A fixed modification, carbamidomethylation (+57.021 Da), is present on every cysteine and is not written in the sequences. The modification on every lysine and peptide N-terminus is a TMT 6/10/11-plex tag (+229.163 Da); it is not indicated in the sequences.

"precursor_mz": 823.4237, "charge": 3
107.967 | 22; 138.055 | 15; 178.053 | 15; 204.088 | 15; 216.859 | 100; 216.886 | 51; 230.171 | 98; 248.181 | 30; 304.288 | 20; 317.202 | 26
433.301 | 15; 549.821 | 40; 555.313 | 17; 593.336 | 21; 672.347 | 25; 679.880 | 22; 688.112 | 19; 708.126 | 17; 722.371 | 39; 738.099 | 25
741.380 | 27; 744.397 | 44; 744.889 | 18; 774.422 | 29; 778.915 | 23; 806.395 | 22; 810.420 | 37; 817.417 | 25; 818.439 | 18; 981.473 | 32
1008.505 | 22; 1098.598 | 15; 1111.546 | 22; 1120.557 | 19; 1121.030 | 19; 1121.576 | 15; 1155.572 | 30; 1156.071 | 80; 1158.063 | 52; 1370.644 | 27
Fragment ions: 433.301 is y2 +GK; 593.336 is y3 +C; 722.371 is y4 +E; 981.473 is y6 +CV; 1370.644 is y9 +PYE; 317.202 is b1 +S; 555.313 is b3 +HT; 741.380 is b5 +GE; 549.821 is b6^2 +K; 679.880 is b8^2 +PY; 744.397 is b9^2 +E; 817.417 is prec-H2O^3; 230.171 is tag ion
Match: SHTGEKPYECVECGK, 99%
Chemical formula: C97[13C]12H173N24[15N]3O33S2; Calculated monoisotopic mass: 2467.2444 Da; Intensity explained: 36%; Bond coverage: 9 of 14; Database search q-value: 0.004; Measured neutral mass: 2467.249 Da; Order taken from the database: H2-T3, G4-E5, P7-Y8, C10-V11, G14-K15

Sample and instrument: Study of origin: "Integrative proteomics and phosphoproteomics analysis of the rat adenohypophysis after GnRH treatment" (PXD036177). The sample was sourced from Rattus norvegicus. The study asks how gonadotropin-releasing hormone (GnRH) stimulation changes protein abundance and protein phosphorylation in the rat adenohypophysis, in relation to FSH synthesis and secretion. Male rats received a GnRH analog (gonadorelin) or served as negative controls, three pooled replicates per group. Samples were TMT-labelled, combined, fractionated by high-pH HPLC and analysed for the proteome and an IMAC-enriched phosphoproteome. Conditions of this sample: material: adenohypophysis; multiplexed conditions: negative control and GnRH (gonadorelin) treated. Proteins were digested with trypsin. Instrument: Q Exactive HF; fragmentation: HCD.